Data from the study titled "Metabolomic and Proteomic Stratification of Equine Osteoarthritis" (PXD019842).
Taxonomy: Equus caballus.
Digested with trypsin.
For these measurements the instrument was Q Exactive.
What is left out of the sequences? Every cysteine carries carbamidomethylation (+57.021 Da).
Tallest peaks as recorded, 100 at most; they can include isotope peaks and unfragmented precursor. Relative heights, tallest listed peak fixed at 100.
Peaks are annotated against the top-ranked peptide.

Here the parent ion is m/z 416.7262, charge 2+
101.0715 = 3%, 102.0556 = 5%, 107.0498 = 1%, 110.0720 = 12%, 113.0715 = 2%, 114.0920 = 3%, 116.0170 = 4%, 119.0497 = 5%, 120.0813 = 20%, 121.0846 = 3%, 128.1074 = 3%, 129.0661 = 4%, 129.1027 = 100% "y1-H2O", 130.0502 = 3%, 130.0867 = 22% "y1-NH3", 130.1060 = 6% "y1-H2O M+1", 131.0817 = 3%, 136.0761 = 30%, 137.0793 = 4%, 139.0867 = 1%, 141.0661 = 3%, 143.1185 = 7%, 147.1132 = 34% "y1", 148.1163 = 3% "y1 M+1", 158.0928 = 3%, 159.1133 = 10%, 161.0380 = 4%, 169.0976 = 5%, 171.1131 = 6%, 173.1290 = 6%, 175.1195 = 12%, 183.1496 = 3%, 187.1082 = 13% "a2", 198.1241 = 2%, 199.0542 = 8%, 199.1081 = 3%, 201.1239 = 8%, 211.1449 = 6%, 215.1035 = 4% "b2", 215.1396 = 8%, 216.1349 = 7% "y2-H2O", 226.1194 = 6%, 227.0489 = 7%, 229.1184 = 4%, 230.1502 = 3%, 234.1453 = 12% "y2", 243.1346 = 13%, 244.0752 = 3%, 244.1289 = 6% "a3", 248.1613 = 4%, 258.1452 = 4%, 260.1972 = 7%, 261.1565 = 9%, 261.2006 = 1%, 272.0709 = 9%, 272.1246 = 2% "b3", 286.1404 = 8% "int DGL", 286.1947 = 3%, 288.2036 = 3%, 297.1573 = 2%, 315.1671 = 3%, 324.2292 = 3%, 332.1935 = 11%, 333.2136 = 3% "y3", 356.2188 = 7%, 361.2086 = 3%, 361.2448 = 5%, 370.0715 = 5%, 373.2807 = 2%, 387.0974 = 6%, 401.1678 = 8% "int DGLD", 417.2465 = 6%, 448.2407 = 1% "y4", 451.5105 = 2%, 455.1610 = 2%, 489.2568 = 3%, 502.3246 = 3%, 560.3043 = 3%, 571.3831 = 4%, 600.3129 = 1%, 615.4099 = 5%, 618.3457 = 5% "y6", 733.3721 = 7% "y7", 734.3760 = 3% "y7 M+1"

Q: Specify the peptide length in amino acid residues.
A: A total of 8 residues.

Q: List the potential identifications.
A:
1. VDGLDVSK 99%

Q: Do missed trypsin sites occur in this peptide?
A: No site was missed.

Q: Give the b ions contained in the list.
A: b2 and b3.